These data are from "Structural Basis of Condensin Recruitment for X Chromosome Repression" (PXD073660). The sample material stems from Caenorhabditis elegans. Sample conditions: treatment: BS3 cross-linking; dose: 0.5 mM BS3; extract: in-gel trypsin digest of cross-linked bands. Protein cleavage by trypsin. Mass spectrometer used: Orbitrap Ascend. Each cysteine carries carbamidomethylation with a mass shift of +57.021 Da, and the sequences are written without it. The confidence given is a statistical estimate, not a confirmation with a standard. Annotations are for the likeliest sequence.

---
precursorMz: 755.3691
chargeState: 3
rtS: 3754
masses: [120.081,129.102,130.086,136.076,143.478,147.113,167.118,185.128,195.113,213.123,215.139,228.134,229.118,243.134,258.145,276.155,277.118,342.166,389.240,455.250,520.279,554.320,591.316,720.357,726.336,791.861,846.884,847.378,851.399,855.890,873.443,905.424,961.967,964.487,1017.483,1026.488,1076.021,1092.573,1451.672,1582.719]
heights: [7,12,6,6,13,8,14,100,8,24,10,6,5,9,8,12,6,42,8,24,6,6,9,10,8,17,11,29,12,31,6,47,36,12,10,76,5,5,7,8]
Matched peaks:
147.113 y1
276.155 y2
389.240 y3
520.279 y4
591.316 y5
720.357 y6
851.399 y7
964.487 y8
1092.573 y9
1451.672 y12
726.336 y12++
1582.719 y13
791.861 y13++
855.890 y14++
905.424 y15++
961.967 y16++
1026.488 y17++
1076.021 y18++
213.123 b2
342.166 b3
455.250 b4
554.320 b5
129.102 y1-H2O
130.086 y1-NH3
258.145 y2-H2O
846.884 y14-H2O++
847.378 y14-NH3++
1017.483 y17-H2O++
195.113 b2-H2O
185.128 a2
215.139 int(EL-CO)
228.134 int(VQ)
229.118 int(VE)
243.134 int(EL)
Match: [+42.0106]-AVELVQMDEDKLMEAMIEK
Confidence in the match: moderate, 80%